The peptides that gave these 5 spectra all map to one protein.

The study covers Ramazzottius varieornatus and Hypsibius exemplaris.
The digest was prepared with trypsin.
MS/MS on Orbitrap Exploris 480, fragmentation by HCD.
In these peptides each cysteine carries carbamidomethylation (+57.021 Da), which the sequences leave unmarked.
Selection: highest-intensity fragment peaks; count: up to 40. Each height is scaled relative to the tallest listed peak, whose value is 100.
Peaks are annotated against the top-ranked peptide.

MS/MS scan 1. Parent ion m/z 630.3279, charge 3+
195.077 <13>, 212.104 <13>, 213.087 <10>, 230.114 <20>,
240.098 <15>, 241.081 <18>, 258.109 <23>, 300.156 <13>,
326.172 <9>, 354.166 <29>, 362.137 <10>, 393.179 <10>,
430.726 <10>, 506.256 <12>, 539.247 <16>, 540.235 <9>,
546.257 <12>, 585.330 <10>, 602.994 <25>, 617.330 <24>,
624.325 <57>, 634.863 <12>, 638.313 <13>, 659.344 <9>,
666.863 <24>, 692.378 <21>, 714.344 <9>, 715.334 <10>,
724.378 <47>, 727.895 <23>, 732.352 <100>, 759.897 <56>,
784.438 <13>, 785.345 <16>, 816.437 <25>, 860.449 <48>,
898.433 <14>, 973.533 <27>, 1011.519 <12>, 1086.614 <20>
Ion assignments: y5 506.26 | y7 732.35 | y8 860.45 | y8^2 430.73 | y9 973.53 | y10 1086.61 | y11^2 617.33 | y12^2 666.86 | y13^2 724.38 | y14^2 759.90 | y15^2 816.44 | b2 258.11 | y7-18 714.34 | y11-64^2 585.33 | y12-64^2 634.86 | y13-64^2 692.38 | y14-64^2 727.90 | y15-64^2 784.44 | b2-18 240.10 | b2-17 241.08 | b3-17 354.17 | b5-18 539.25 | b5-17 540.24 | b6-18 638.31 | b7-18 785.35 | b8-18 898.43 | b9-18 1011.52 | a2 230.11 | prec-18^3 624.33 | internal LAD 300.16 | internal DVM(ox) 362.14
Ranking:
1. QELADVM(ox)LIKPETSGNK (0.99)

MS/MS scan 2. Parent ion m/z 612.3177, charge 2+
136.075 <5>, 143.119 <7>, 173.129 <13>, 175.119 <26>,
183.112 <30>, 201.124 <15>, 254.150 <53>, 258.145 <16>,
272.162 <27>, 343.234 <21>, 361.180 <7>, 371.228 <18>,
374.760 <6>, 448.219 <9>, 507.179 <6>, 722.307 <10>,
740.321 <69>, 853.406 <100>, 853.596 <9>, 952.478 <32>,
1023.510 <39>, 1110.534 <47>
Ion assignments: y1 175.12 | y3 361.18 | y4 448.22 | y6 740.32 | y7 853.41 | y8 952.48 | y9 1023.51 | y10 1110.53 | b2 201.12 | b3 272.16 | b4 371.23 | y6-18 722.31 | b2-18 183.11 | b3-18 254.15 | a2 173.13 | a4 343.23 | internal SAV 258.15 | immonium Y 136.08
Ranking:
1. ISAVIEYSADR (0.99)

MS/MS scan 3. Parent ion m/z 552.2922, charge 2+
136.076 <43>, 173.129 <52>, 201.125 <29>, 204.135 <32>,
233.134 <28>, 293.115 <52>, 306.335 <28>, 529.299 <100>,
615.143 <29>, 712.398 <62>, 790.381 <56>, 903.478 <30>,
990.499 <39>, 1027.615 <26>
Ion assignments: y2 204.14 | y5 529.30 | y7 790.38 | y9 990.50 | b2 201.13 | a2 173.13
Ranking:
1. LSLNM(ox)PLDGK (0.99)

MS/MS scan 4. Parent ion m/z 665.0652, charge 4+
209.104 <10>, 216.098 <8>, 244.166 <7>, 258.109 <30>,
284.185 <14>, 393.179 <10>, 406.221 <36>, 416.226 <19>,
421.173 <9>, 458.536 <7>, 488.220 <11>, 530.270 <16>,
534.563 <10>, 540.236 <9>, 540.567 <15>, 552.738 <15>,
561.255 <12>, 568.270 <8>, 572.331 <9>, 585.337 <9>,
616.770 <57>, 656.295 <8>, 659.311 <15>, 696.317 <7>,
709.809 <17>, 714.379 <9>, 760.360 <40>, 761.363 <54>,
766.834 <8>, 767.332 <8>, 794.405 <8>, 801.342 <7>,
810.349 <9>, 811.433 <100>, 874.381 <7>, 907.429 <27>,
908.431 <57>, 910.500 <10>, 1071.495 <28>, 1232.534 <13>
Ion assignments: y2 244.17 | y5 585.34 | y6 714.38 | y7 811.43 | y7^2 406.22 | y8 910.50 | b2 209.10 | b9^2 488.22 | b10^2 552.74 | b11 1232.53 | b11^2 616.77 | b12^2 709.81 | b13^2 766.83 | b14^2 810.35 | b14^3 540.57 | b15^2 874.38 | y7-17 794.41 | b14-18^2 801.34 | internal SQ 216.10 | internal EQ 258.11 | internal PEINN 568.27 | b13^2 isotope 767.33
Ranking:
1. HATPHSQTDEQWNSQVPEINNPK (0.99)

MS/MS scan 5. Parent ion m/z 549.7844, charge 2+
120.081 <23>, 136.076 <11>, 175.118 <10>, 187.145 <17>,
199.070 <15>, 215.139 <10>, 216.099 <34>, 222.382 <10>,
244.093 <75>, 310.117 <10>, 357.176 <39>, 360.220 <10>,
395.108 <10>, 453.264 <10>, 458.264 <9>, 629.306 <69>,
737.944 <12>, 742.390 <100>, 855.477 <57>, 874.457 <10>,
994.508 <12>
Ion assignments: y1 175.12 | y5 629.31 | y6 742.39 | y7 855.48 | b2 244.09 | b3 357.18 | a2 216.10 | immonium F 120.08 | immonium Y 136.08
Ranking:
1. NEIIGFYSR (0.98)

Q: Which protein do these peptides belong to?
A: Vitellogenin-6 (BV898_04117, A0A1W0X3L9, Hypsibius exemplaris).